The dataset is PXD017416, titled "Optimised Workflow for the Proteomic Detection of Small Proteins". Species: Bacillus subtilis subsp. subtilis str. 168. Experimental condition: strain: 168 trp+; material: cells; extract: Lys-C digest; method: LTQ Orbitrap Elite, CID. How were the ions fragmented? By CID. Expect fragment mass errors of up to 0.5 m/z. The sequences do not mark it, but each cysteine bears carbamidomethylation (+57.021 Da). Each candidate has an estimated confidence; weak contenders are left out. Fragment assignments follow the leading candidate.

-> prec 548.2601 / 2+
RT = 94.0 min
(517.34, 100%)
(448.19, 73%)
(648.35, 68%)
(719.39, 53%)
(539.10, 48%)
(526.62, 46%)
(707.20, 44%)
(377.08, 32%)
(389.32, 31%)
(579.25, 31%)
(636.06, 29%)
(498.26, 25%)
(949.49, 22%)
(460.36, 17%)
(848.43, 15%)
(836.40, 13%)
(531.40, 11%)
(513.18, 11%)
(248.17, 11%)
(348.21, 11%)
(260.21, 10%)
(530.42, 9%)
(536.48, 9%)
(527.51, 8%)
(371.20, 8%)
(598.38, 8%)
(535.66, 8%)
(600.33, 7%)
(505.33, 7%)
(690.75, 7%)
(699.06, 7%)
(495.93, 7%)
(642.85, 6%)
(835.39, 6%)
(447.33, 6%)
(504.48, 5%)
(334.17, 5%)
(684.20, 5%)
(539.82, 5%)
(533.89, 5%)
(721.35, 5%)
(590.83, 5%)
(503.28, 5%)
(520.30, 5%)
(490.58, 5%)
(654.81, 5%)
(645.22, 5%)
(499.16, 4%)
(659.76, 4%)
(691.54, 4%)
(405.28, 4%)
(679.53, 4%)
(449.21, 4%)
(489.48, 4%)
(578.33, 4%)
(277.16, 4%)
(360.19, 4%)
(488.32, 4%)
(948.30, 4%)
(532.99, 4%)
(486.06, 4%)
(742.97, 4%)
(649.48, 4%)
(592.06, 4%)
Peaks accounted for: y2 at 260.21, y3 at 389.32, y4 at 460.36, y5 at 517.34, y6 at 648.35, y7 at 719.39, y8 at 848.43, y9^2 at 498.26, b2 at 248.17, b3 at 377.08, b4 at 448.19, b5 at 579.25, b6 at 636.06, b7 at 707.20, b8 at 836.40, b9 at 949.49, y3-H2O at 371.20, prec-H2O^2 at 539.10, b4 13C at 449.21, y6 13C at 649.48
Potential peptides:
- (+43.01)-GFEAMGAEIK - 90%
Calculated mass: 1094.5066 Da; Mass error: -0.9 ppm; Cleavages seen: 9 of 9; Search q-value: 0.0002; Protein: UDP-N-acetylglucosamine 1-carboxyvinyltransferase 1 (murAA, P70965); Observed mass: 1094.506 Da; Order not fixed by the main ion series: none